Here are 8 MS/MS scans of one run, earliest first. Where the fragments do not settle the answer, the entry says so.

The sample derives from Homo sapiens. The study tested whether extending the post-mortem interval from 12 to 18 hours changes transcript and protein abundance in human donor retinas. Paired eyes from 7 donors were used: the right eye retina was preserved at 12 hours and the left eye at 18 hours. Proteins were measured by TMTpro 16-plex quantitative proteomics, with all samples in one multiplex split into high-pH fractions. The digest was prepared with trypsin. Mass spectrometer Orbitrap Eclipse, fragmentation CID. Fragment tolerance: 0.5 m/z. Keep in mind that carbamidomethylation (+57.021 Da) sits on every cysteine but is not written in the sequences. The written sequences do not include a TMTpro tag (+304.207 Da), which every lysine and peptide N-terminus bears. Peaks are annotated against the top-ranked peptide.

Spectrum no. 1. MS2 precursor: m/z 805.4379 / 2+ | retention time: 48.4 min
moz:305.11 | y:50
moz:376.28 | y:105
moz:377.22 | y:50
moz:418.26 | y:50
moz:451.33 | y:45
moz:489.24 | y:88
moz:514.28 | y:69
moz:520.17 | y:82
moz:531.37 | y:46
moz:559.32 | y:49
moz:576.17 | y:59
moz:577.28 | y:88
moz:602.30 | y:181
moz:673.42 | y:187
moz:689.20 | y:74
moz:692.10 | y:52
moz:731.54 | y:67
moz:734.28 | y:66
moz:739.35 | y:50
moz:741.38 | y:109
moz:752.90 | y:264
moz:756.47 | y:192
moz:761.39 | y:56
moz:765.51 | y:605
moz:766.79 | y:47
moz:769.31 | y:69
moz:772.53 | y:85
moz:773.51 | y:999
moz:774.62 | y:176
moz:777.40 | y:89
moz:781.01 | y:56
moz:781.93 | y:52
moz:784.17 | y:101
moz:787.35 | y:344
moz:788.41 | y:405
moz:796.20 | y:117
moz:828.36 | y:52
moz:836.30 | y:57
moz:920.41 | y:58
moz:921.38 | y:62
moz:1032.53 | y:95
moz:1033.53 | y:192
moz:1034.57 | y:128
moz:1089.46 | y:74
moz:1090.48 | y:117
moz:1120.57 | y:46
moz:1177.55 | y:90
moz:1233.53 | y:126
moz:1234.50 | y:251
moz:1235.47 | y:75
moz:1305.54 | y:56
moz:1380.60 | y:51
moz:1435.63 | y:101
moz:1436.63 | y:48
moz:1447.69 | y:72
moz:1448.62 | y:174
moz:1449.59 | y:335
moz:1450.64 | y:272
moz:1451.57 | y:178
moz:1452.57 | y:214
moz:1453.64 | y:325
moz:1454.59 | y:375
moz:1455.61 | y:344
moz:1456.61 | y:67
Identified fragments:
* 489.24 = y4
* 576.17 = y5 +S
* 689.20 = y6 +L
* 836.30 = y7 +F
* 1032.53 = y9 +PV
* 1089.46 = y10 +G
* 1233.53 = y12 +GS
* 376.28 = b1 +A
* 520.17 = b3 +GS
* 577.28 = b4 +G
* 773.51 = b6 +PV
* 920.41 = b7 +F
* 1033.53 = b8 +L
* 1120.57 = b9 +S
* 1177.55 = b10 +G
* 1305.54 = b11 +Q
* 796.20 = parent-H2O^2
* 774.62 = b6+i
* 1034.57 = b8+i
Shortlist: {"AGSGPVFLSGQER isolated at M+1": "firm, 99%"}
Formula: C64[13C]7H114N18[15N]2O22
Organism: Homo sapiens

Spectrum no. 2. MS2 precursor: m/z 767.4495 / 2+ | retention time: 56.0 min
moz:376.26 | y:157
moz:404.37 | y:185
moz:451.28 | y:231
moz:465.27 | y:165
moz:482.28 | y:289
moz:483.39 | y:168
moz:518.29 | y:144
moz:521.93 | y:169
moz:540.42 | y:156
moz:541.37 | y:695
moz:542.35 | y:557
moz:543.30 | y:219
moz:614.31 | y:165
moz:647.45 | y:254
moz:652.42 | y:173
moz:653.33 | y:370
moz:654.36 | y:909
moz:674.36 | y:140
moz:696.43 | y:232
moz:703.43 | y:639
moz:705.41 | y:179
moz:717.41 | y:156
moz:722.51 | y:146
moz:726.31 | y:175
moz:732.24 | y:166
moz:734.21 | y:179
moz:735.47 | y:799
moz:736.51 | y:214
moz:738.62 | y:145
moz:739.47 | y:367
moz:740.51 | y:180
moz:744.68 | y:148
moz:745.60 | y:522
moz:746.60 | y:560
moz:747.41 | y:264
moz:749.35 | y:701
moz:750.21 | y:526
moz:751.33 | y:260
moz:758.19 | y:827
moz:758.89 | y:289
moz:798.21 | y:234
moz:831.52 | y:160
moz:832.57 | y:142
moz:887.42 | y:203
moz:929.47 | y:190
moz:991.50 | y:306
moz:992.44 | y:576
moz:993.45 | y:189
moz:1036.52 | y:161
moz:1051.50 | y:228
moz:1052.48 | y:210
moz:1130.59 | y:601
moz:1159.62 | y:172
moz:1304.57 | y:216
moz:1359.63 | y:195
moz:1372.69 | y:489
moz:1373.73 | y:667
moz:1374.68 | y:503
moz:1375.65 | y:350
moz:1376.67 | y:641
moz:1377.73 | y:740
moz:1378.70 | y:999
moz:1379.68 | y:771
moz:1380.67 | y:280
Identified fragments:
* 674.36 = y6
* 887.42 = y8 +NV
* 1130.59 = y10 +NE
* 404.37 = b1 +V
* 518.29 = b2 +N
* 647.45 = b3 +E
* 1159.62 = b8
* 1359.63 = b10 +IS
* 929.47 = b6-H2O
* 376.26 = a1
* 758.19 = parent-H2O^2
Shortlist: {"VNENVSLVISR": "tentative, 60%", "another sequence or form": "tentative, 40%"}

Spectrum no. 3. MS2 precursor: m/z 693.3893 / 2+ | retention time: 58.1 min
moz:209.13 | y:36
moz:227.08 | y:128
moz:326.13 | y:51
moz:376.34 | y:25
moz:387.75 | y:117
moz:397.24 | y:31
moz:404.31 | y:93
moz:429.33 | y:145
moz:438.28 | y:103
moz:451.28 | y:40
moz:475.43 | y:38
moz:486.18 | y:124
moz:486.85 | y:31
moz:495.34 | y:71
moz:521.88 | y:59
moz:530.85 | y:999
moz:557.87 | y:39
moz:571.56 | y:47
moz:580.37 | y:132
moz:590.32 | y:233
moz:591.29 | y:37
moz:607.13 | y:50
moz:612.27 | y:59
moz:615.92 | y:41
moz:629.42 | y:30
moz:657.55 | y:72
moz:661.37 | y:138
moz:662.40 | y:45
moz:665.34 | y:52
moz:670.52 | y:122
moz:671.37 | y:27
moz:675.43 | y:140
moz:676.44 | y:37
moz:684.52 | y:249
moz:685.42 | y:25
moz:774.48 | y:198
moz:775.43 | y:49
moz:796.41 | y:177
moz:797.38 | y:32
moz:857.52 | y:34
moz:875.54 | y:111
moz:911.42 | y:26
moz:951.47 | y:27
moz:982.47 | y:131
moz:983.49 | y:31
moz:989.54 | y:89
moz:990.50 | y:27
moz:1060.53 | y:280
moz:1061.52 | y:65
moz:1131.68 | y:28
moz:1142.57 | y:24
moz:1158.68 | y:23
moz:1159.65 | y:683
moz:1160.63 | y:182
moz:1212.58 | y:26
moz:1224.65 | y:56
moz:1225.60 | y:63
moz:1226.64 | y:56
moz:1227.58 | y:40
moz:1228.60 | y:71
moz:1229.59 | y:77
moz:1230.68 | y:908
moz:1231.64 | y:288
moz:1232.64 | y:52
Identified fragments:
* 227.08 = y2 +AH
* 326.13 = y3 +V
* 397.24 = y4 +A
* 612.27 = y6 +TN
* 796.41 = y8 +AL
* 911.42 = y9 +D
* 982.47 = y10 +A
* 404.31 = b1 +V
* 475.43 = b2 +A
* 590.32 = b3 +D
* 661.37 = b4 +A
* 774.48 = b5 +L
* 875.54 = b6 +T
* 989.54 = b7 +N
* 1060.53 = b8 +A
* 1159.65 = b9 +V
* 1230.68 = b10 +A
* 209.13 = y2-H2O
* 857.52 = b6-H2O
* 1142.57 = b9-NH3
* 1212.58 = b10-H2O
* 376.34 = a1
* 1131.68 = a9
* 684.52 = parent-H2O^2
* 591.29 = b3+i
* 662.40 = b4+i
* 775.43 = b5+i
* 797.38 = y8+i
* 983.49 = y10+i
* 990.50 = b7+i
* 1061.52 = b8+i
* 1160.63 = b9+i
* 1231.64 = b10+i
Shortlist: {"VADALTNAVAH": "firm, 99%"}
Formula: C54[13C]7H101N15[15N]2O19
Error: +0.4 ppm
Organism: Homo sapiens

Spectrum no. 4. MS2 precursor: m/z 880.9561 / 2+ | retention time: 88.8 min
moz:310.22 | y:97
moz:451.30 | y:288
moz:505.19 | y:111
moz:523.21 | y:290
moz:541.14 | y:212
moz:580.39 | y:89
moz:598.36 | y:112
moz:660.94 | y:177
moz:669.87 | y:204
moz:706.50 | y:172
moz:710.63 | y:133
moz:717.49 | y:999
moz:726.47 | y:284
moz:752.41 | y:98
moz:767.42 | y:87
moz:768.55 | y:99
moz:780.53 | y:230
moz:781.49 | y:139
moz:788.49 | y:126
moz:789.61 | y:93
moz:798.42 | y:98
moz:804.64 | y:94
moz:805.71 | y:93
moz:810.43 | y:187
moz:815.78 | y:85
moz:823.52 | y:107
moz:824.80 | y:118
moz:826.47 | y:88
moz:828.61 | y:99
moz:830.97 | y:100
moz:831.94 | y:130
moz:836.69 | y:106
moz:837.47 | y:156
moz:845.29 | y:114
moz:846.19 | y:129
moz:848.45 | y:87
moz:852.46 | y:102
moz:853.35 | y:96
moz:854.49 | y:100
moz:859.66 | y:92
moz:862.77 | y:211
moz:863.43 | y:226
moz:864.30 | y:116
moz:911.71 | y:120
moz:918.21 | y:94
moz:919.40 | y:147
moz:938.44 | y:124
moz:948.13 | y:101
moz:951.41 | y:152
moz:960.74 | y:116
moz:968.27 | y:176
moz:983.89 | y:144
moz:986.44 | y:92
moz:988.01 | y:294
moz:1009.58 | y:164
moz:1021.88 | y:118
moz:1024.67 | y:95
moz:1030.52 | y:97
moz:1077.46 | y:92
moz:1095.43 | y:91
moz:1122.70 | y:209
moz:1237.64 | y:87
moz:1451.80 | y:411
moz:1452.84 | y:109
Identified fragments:
* 310.22 = y2 +QY
* 752.41 = y6
* 823.52 = y7 +A
* 951.41 = y9 +GA
* 810.43 = b4
* 938.44 = b6 +GA
* 1009.58 = b7 +A
* 1122.70 = b8 +L
* 1237.64 = b9 +D
* 1451.80 = b11 +TI
* 1452.84 = b11+i
Shortlist: {"NYDIGAALDTIQY": "good, 85%", "another sequence or form": "speculative, 15%"}
Formula: C73[13C]7H122N16[15N]2O26
Error: +1.3 ppm
Organism: Homo sapiens

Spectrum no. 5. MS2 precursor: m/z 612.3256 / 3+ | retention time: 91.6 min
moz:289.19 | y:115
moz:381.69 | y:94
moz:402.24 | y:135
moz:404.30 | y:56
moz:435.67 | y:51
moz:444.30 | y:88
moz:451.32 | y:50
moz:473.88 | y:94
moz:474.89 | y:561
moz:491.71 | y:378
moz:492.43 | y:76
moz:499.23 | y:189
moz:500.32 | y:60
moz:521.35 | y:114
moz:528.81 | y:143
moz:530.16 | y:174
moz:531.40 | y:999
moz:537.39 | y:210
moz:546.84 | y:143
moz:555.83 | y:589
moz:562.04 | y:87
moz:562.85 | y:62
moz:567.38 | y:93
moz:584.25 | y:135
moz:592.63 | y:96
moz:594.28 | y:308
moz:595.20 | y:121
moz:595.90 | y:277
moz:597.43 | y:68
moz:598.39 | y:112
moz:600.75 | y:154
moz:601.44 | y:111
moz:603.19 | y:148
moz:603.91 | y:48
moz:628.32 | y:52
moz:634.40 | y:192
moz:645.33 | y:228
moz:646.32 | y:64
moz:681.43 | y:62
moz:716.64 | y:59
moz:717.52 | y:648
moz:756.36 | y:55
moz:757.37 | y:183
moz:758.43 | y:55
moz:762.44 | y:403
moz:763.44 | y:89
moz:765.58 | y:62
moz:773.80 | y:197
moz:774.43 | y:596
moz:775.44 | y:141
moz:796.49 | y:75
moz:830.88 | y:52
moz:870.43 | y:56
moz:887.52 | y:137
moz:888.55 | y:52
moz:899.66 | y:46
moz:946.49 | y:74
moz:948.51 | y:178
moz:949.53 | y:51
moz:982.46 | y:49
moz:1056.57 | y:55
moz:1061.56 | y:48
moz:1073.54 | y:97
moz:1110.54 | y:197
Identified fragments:
* 289.19 = y2 +NR
* 402.24 = y3 +L
* 645.33 = y5 +NE
* 774.43 = y6 +E
* 887.52 = y7 +L
* 444.30 = y7^2
* 1073.54 = y8 +W
* 537.39 = y8^2
* 601.44 = y9^2 +Q
* 521.35 = b2 +N[+0.9840]T
* 634.40 = b3 +I
* 762.44 = b4 +Q
* 948.51 = b5 +W
* 474.89 = b5^2
* 1061.56 = b6 +L
* 595.90 = b7^2 +E
* 717.52 = b9^2 +NE
* 773.80 = b10^2 +L
* 830.88 = b11^2 +N
* 628.32 = y5-NH3
* 756.36 = y6-H2O
* 757.37 = y6-NH3
* 870.43 = y7-NH3
* 1056.57 = y8-NH3
* 531.40 = y4 or b6^2
* 646.32 = y5+i
* 758.43 = y6-NH3+i
* 763.44 = b4+i
* 775.44 = y6+i
* 888.55 = y7+i
* 949.53 = b5+i
Shortlist: {"N[+0.9840]TIQWLENELNR": "good, 95%"}
Formula: C74[13C]7H128N20[15N]2O26
Error: +0.2 ppm
Organism: Homo sapiens

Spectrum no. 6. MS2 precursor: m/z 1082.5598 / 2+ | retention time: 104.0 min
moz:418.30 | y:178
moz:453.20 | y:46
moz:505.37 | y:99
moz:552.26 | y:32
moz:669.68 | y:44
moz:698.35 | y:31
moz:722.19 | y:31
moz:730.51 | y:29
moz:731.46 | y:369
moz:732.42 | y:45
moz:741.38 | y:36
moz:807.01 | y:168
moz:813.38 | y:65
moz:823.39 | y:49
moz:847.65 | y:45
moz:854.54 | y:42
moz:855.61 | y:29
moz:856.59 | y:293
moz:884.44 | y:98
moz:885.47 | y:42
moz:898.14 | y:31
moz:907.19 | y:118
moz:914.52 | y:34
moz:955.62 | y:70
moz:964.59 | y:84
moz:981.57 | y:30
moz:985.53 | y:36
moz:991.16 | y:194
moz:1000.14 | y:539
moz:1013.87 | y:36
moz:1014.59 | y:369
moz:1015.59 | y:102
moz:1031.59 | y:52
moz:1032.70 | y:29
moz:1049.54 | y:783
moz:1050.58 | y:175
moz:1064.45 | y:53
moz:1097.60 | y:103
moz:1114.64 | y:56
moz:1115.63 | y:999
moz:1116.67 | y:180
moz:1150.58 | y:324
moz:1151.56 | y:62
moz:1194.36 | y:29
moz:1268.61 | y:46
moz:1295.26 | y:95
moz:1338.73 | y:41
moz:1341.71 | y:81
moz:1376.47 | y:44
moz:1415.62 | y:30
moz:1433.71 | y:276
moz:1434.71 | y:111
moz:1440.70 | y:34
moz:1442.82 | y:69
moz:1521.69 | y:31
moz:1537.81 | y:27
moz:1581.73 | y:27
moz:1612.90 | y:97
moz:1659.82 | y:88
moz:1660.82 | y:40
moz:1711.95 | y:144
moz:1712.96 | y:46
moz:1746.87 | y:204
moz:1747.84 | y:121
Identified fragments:
* 453.20 = y4
* 552.26 = y5 +V
* 823.39 = y8 +TGL
* 1049.54 = y10 +PE
* 1150.58 = y11 +T
* 1433.71 = y13 +PW
* 1659.82 = y15 +PE
* 1746.87 = y16 +S
* 418.30 = b1 +L
* 505.37 = b2 +S
* 731.46 = b4 +PE
* 1014.59 = b6 +PW
* 1115.63 = b7 +T
* 1341.71 = b9 +PE
* 1442.82 = b10 +T
* 1612.90 = b12 +GL
* 1711.95 = b13 +V
* 1031.59 = y10-H2O
* 1415.62 = y13-H2O
* 1097.60 = b7-H2O
* 732.42 = b4+i
* 1015.59 = b6+i
* 1032.70 = y10-H2O+i
* 1050.58 = y10+i
* 1116.67 = b7+i
* 1151.56 = y11+i
* 1434.71 = y13+i
* 1660.82 = y15+i
* 1712.96 = b13+i
* 1747.84 = y16+i
Shortlist: {"LSPEPWTPETGLVTDAF": "firm, 99%"}
Formula: C94[13C]7H151N19[15N]2O31
Error: -0.5 ppm

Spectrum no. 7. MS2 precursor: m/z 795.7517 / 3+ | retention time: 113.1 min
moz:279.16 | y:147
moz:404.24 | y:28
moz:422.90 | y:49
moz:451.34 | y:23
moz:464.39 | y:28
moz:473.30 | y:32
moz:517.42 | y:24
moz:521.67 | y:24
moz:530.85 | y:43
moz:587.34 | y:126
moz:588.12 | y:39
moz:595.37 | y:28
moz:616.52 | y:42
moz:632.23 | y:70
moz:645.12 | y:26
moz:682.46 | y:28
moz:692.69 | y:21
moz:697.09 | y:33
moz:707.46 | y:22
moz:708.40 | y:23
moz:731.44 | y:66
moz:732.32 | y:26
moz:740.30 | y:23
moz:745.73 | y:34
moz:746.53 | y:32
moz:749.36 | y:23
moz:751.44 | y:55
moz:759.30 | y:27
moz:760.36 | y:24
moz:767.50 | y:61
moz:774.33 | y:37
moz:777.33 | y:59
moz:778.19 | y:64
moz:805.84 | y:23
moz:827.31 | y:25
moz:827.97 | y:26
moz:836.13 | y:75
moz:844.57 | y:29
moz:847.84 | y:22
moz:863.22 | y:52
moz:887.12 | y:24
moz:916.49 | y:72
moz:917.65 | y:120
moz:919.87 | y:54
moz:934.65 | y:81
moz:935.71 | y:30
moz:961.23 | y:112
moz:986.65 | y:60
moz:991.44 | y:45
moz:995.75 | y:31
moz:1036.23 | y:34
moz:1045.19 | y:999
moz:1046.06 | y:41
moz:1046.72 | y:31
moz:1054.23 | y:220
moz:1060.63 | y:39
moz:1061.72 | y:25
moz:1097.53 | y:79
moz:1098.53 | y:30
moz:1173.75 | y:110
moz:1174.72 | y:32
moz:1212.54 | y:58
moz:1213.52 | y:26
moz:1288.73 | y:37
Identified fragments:
* 279.16 = y2 +PY
* 1097.53 = y10
* 1212.54 = y11 +D
* 517.42 = b2 +LV
* 616.52 = b3 +V
* 731.44 = b4 +D
* 844.57 = b5 +L
* 1060.63 = b7 +TD
* 1173.75 = b8 +I
* 587.34 = b8^2
* 1288.73 = b9 +D
* 961.23 = b15^2
* 1054.23 = b17^2 +SV
* 1045.19 = b17-H2O^2
* 917.65 = b14^2 or a6
* 732.32 = b4+i
* 1061.72 = b7+i
* 1098.53 = y10+i
* 1174.72 = b8+i
* 1213.52 = y11+i
Shortlist: {"LVVDLTDIDPDVAYSSVPY": "good, 90%"}
Formula: C103[13C]7H170N20[15N]2O36
Error: +0.4 ppm
Organism: Homo sapiens

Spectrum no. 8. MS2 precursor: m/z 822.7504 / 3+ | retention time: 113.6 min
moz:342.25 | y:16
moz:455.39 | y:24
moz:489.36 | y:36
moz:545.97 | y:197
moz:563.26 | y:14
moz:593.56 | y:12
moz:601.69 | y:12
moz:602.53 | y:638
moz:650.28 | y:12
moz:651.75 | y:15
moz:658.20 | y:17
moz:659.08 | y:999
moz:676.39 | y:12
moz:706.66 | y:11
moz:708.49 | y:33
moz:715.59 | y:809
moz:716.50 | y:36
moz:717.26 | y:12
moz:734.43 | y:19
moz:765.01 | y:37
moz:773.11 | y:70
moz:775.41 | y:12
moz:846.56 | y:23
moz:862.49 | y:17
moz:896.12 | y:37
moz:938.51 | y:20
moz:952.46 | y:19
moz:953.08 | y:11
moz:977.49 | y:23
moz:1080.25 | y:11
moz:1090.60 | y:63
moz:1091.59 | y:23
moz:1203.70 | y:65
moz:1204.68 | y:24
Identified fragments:
* 708.49 = b9^2
* 765.01 = b10^2 +I
* 846.56 = b11^2 +Y
* 896.12 = b12^2 +V
* 545.97 = y5-NH3
Shortlist: {"NYFEN[+0.9840]TDILIYVIDSADR": "speculative, 30%", "N[+0.9840]YFENTDILIYVIDSADR": "speculative, 25%", "another sequence or form": "tentative, 45%"}